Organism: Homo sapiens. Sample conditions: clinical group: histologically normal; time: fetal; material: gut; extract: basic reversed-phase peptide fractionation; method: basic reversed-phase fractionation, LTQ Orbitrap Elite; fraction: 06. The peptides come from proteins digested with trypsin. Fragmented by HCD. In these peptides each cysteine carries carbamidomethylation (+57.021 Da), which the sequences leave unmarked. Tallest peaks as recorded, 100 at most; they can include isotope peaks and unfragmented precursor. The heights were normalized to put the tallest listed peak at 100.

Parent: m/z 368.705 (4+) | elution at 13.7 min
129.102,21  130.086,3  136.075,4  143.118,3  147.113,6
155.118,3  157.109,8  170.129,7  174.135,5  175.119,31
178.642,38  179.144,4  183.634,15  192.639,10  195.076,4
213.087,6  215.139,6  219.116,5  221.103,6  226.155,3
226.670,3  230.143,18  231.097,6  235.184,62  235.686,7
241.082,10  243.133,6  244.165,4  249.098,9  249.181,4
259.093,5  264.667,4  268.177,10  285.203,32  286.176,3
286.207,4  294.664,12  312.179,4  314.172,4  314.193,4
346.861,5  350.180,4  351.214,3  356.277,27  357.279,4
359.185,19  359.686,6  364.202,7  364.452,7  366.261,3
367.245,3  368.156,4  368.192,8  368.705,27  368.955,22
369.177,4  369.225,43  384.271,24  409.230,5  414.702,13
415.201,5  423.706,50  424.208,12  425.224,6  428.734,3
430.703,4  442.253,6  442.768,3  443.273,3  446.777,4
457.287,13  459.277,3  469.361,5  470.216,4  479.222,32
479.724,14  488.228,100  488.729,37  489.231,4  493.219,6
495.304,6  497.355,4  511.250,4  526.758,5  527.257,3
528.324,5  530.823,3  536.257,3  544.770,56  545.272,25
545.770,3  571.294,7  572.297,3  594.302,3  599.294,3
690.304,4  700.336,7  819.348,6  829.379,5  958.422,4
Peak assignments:
mz,ion
157.109,y1-H2O
175.119,y1
183.634,b3-H2O(2+)
192.639,b3(2+)
215.139,int. LE-CO
230.143,y3(2+)
231.097,int. EE-CO
241.082,int. EE-H2O
243.133,int. LE
249.181,b4(2+)
259.093,int. EE
268.177,b2-NH3
285.203,b2
286.207,b2 13C
294.664,y4(2+)
314.193,y2-NH3
350.180,y5-H2O(2+)
356.277,a3
357.279,a3 13C
359.185,y5(2+)
359.686,y5(2+) 13C
364.202,parent-H2O(4+)
364.452,parent-NH3(4+)
366.261,b3-H2O
368.705,parent(4+)
368.955,parent(4+) 13C
384.271,b3
414.702,y6-H2O(2+)
415.201,y6-H2O(2+) 13C
423.706,y6(2+)
424.208,y6(2+) 13C
442.253,y3-NH3
459.277,y3
469.361,a4
479.222,y7-H2O(2+)
479.724,y7-H2O(2+) 13C
488.228,y7(2+)
488.729,y7(2+) 13C
489.231,y7(2+) 13C2
497.355,b4
536.257,y8-NH3(2+)
544.770,y8(2+)
545.272,y8(2+) 13C
545.770,y8(2+) 13C2
571.294,b9(2+)
594.302,y9(2+)
700.336,y5-NH3
829.379,y6-NH3
958.422,y7-NH3
Peptide call: RKVLEEEEQRR
Conf.: very strong
Runners-up: none
Formula: C60H106N22O21
Intensity explained: 66%
Species: Homo sapiens